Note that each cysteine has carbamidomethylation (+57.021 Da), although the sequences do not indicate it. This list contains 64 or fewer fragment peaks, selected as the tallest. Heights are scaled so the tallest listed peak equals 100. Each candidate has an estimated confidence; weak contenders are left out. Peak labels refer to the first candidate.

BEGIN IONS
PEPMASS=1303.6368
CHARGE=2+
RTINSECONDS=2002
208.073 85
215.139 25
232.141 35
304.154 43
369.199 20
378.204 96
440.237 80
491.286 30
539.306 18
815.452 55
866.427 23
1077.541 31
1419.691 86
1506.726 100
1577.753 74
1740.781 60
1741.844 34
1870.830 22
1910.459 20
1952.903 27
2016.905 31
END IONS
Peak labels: y14 (1506.73), b3 (378.20), y13 (1419.69), y4 (440.24), y15 (1577.75), y7 (815.45), y2 (232.14), y9 (1077.54), y18 (2016.91), b4 (491.29), y18-CH4SO (1952.90), b2 (215.14), b7 (866.43), y3 (369.20), y5 (539.31)
Leading candidate: TLYLVM(ox)EYASGGEVFDYLVAHGR
Match probability: 0.99
Competing matches: none
PTMs: oxidation on M6; Elemental formula: C119H176N28O36S; Explained intensity: 73%; Order not fixed by the main ion series: T1-L2, M6-E7, G11-V14, F15-D16, Y17-L18, G22-R23

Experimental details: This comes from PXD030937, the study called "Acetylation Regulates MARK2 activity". The sample is from Homo sapiens. Sample conditions: strain: 293A; material: immunopurified MARK2 gel band from transfected cells; genotype: MARK2-K82R (kinase inactive) overexpression. Proteins were cut into peptides with trypsin. Spectra were acquired by HCD fragmentation; the instrument was Q Exactive HF.